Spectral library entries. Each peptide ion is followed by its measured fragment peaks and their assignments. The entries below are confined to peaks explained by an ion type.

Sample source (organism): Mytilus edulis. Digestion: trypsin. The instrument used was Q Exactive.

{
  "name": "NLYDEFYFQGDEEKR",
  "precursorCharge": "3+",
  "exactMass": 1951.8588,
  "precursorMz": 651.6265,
  "mz_values": [136.075,175.118,200.139,228.133,303.212,392.143,408.139,555.206,561.297,733.344,844.379,861.399,1008.471,1171.531,1318.594],
  "intensity_values": [0.579,0.197,1.000,0.212,0.160,0.165,0.168,0.112,0.253,0.788,0.261,0.504,0.925,0.515,0.169],
  "ann": ["imm(Y)","y1","a2","b2","y2","int. DEF","int. YDE","int. YDEF","y4","y6","y7-NH3","y7","y8","y9","y10"]
}
Reliability: secure

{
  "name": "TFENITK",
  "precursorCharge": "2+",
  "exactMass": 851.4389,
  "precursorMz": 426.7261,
  "mz_values": [74.060,84.045,84.081,86.097,87.055,102.055,120.081,129.102,130.086,147.112,200.139,215.138,221.128,226.081,228.133,230.150,231.112,244.092,248.160,249.122,277.117,311.171,329.182,339.166,357.175,361.243,376.202,378.166,391.159,475.287,586.319,604.328,751.395],
  "intensity_values": [0.365,0.148,0.121,0.175,0.023,0.027,0.480,0.122,0.070,0.106,0.043,0.027,1.000,0.048,0.021,0.053,0.011,0.199,0.240,0.118,0.062,0.041,0.030,0.035,0.056,0.078,0.019,0.012,0.092,0.112,0.107,0.305,0.108],
  "ann": ["a1","imm(E-H2O)","imm(K-NH3)","imm(L/I)","imm(N)","imm(E)","imm(F)","y1-H2O","y1-NH3","y1","int. NI-CO","int. IT","a2","int. EN-H2O","int. NI","y2-H2O","b2-H2O","int. EN","y2","b2","int. FE","int. NIT-H2O","int. NIT","int. ENI-H2O","int. ENI","y3","y6 2+","b3","int. FEN","y4","y5-H2O","y5","y6"]
}
Reliability: secure

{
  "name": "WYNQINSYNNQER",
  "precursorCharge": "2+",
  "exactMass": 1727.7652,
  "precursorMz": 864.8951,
  "mz_values": [136.075,159.091,175.119,243.108,304.163,322.154,350.148,356.193,406.174,447.170,464.195,546.263,575.230,660.304,823.364,910.405,1007.417,1024.442,1137.523,1248.539,1265.582,1362.601,1379.632],
  "intensity_values": [0.076,0.185,0.167,0.173,0.043,0.349,0.081,0.042,0.038,0.048,0.062,0.064,0.073,0.181,0.128,0.367,0.071,1.000,0.507,0.065,0.194,0.054,0.319],
  "ann": ["imm(Y)","imm(W)","y1","int. NQ","y2","a2","b2","int. NQI","int. YNQ","b3-NH3","b3","y4","b4-NH3","y5","y6","y7","y8-NH3","y8","y9","y10-NH3","y10","y11-NH3","y11"]
}
Reliability: probable

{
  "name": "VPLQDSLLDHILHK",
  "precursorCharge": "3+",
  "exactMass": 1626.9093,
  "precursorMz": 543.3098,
  "mz_values": [129.102,130.085,147.112,169.133,197.128,266.160,284.169,397.253,616.323,647.392,651.344,707.391,762.425,875.500,1075.626,1190.659],
  "intensity_values": [1.000,0.536,0.881,0.199,0.485,0.279,0.227,0.455,0.165,0.194,0.551,0.170,0.250,0.240,0.192,0.219],
  "ann": ["y1-H2O","y1-NH3","y1","a2","b2","y2-H2O","y2","y3","b11 2+","y5","y11-NH3 2+","y12-H2O 2+","y6","y7","y9","y10"]
}
Reliability: secure

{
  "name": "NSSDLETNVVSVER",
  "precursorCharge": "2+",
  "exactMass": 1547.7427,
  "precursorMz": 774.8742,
  "mz_values": [158.092,174.087,175.118,202.081,304.161,386.126,404.141,490.260,589.331,688.395,802.440,903.488,1014.524,1032.528,1145.612,1260.647,1347.677],
  "intensity_values": [0.122,0.200,0.725,0.353,0.118,0.261,0.269,0.603,0.546,0.259,0.431,1.000,0.108,0.883,0.512,0.429,0.309],
  "ann": ["y1-NH3","a2","y1","b2","y2","b4-H2O","b4","y4","y5","y6","y7","y8","y9-H2O","y9","y10","y11","y12"]
}
Reliability: secure

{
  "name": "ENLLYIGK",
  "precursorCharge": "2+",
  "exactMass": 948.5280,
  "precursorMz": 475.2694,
  "mz_values": [84.044,84.081,86.096,87.055,101.107,102.055,129.102,130.086,136.075,147.112,186.123,187.107,199.180,204.133,216.096,226.081,227.065,227.174,244.092,249.159,277.153,317.217,339.165,345.214,357.175,390.237,452.247,480.279,593.362,706.449],
  "intensity_values": [0.215,0.262,1.000,0.025,0.026,0.120,0.288,0.092,0.277,0.172,0.098,0.034,0.042,0.558,0.026,0.137,0.027,0.057,0.117,0.164,0.103,0.252,0.124,0.014,0.024,0.050,0.041,0.290,0.143,0.050],
  "ann": ["imm(E-H2O)","imm(K-NH3)","imm(L/I)","imm(N)","imm(K)","a1","y1-H2O","y1-NH3","imm(Y)","y1","y2-H2O","y2-NH3","int. LL-CO","y2","a2","b2-H2O","b2-NH3","int. LL","b2","int. LY-CO","int. LY","y3","b3-H2O","y6-NH3 2+","b3","int. LLY","b4-H2O","y4","y5","y6"]
}
Reliability: secure